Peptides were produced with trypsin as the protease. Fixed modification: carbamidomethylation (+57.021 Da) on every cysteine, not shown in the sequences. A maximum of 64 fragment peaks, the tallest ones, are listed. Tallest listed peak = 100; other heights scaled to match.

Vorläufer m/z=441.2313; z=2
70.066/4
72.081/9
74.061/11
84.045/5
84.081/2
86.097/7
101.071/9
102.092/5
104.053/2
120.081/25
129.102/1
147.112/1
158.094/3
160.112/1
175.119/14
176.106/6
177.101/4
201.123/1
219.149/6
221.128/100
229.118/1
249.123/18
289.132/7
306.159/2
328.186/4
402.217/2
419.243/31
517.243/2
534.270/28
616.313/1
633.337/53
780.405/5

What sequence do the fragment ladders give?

For the precursor at m/z 441.2313 in charge state 2+, the neutral mass is 880.448 Da.

y series from the C-terminal end, starting value H2O + H+ (19.018):
y1 175.119: +156.101 = R
y2 306.159: +131.040 = M
y3 419.243: +113.084 = L/I
y4 534.270: +115.027 = D
y5 633.337: +99.067 = V
y6 780.405: +147.068 = F
MH+ exceeds the last y ion by 101.05, corresponding to T

Spectrum assigned to TFVDLMR (calc. 880.448 Da). The mass differences alone cannot distinguish L from I.

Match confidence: confident, 99%
Peak annotations: 221.128 is a_2, 633.337 is y_5, 419.243 is y_3, 534.270 is y_4, 120.081 is imm. F, 249.123 is b_2, 175.119 is y_1, 74.061 is a_1, 72.081 is imm. V, 86.097 is imm. L/I, 289.132 is y_2-NH3, 780.405 is y_6, 328.186 is int VDL, 158.094 is y_1-NH3, 306.159 is y_2, 517.243 is y_4-NH3, 104.053 is imm. M, 402.217 is y_3-NH3, 229.118 is int DL, 616.313 is y_5-NH3, 201.123 is int DL-CO